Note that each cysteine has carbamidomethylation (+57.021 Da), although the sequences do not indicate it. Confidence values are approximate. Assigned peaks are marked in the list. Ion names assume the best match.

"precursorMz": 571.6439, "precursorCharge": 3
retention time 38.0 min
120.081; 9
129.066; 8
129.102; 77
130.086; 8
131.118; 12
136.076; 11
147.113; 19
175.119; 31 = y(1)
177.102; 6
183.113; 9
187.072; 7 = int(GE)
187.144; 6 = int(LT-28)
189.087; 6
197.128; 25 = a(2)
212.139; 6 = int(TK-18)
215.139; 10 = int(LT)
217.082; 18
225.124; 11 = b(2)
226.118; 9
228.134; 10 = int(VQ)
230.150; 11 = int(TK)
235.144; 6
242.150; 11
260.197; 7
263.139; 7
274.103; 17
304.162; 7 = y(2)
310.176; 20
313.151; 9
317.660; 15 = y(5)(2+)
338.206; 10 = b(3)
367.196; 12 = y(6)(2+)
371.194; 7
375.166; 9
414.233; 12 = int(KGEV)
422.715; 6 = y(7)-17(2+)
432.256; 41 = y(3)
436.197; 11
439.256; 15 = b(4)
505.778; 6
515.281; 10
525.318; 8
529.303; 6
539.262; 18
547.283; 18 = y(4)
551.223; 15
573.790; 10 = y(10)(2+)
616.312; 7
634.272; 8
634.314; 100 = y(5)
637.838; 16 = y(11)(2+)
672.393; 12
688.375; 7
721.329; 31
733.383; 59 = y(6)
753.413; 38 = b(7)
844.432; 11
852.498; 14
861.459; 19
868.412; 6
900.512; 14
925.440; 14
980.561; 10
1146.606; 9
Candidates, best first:
  (-17.03)-QILTKGEVQVSDKER - 0.99
Molecular formula: C73H125N21O26; Calculated mass: 1711.9105 Da; Mass error: -0.3 ppm; Intensity explained: 48%; Bond coverage: 11 of 14; Organism: Homo sapiens

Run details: Sample origin: Homo sapiens. Recorded for this sample: clinical group: histologically normal; time: fetal; material: gut; extract: basic reversed-phase peptide fractionation; method: basic reversed-phase fractionation, LTQ Orbitrap Elite; fraction: 17. Digest: trypsin. Fragmentation technique: HCD.